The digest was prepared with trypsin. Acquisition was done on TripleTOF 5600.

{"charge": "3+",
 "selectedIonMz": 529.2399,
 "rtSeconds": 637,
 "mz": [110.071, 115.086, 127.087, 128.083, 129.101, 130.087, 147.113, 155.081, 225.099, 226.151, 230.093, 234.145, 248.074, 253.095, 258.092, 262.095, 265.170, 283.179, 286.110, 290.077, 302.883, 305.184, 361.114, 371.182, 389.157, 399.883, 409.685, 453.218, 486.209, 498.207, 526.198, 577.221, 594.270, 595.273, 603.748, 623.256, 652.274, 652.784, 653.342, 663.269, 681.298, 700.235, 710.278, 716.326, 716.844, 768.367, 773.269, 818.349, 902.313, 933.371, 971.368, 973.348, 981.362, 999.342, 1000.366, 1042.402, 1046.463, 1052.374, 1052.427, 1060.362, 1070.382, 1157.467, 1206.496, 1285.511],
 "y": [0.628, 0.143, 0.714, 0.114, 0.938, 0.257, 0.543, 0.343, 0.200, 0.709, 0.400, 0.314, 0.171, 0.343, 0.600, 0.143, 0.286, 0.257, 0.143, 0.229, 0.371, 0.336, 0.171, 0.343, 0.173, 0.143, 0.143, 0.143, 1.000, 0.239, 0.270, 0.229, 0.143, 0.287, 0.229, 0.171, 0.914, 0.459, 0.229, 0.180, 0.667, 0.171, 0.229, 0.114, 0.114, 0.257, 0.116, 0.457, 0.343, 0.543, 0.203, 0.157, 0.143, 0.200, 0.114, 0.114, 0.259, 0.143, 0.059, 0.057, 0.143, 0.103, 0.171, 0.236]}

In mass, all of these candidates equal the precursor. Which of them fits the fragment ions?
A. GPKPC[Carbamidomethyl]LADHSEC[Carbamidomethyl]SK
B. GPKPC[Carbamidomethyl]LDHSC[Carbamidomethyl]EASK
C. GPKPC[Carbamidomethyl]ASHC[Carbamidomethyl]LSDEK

Choice B, GPKPC[Carbamidomethyl]LDHSC[Carbamidomethyl]EASK. Series b and y, matched ions: 11 for A, 16 for B and 9 for C.

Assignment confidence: confident
What each peak is: imm. H 110.071, a2 127.087, y1-NH3 130.087, y1 147.113, b2 155.081, HS internal 225.099, y2 234.145, DH internal 253.095, PC[Carbamidomethyl] internal 258.092, b3-H2O 265.170, b3 283.179, y3 305.184, b8^2 453.218, y5-NH3 577.221, y10^2 603.748, y11^2 652.274, b6 653.342, y6-H2O 663.269, y6 681.298, y12^2 716.326, b7 768.367, y7 818.349, y8 933.371, y9 1046.463, y10 1206.496, y11-H2O 1285.511